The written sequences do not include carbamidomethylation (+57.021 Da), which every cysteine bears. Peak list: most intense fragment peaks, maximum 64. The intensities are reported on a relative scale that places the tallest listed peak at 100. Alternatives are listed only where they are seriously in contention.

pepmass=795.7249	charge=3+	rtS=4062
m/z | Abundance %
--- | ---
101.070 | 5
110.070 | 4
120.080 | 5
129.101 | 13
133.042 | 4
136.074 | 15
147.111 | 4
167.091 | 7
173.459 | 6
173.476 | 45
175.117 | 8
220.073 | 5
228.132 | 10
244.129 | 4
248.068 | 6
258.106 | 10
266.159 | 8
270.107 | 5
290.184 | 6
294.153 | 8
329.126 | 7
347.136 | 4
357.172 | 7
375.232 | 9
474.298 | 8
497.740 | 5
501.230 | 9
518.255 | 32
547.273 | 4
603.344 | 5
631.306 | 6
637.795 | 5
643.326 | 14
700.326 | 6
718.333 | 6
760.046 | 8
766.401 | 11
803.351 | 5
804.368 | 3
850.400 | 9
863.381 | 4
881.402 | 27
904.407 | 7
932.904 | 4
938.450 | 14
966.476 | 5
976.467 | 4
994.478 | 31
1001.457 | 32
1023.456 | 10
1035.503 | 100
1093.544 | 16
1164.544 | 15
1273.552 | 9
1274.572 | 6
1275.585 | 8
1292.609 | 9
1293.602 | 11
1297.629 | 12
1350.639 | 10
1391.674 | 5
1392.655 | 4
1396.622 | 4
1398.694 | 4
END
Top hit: KDGSSGVSYIVQEPGDYEVSIR
Conf.: 99%
Modified residues: none
Calculated monoisotopic mass: 2384.1496 Da
Error: +1.4 ppm
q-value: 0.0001
Residues whose order the peaks leave open: K1-D2, G3-V7, G15-D16, S20-I21
Marked peaks: imm(Q) at 101.070, imm(Y) at 136.074, y1 at 175.117, int. VQ at 228.132, b2 at 244.129, b6-NH3++ at 258.106, int. PGD at 270.107, int. VQE at 357.172, y3 at 375.232, y4 at 474.298, b10++ at 497.740, y9++ at 518.255, b11++ at 547.273, y5 at 603.344, b7 at 631.306, y11-H2O++ at 637.795, b8-H2O at 700.326, b8 at 718.333, y6 at 766.401, b9-H2O at 863.381, b9 at 881.402, y8 at 938.450, a10 at 966.476, b10-H2O at 976.467, b10 at 994.478, y9 at 1035.503, b11 at 1093.544, y10 at 1164.544, y11-H2O at 1274.572, y11-NH3 at 1275.585, y11 at 1292.609, y11 M+1 at 1293.602, b13 at 1350.639, y12 at 1391.674
Likely interfering peptide: CSVCEAPSHAIAIHSQDLSIPTCPQGWR [z=4] - b2 at 248.068, b3 at 347.136, y5 at 643.326, y6 at 803.351, y7 at 904.407, y8 at 1001.457, b13 at 1396.622

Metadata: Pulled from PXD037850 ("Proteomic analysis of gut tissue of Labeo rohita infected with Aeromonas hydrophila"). The sample analysed here came from Labeo rohita. The peptides result from digestion with trypsin. How were the spectra acquired? On Orbitrap Fusion, using HCD.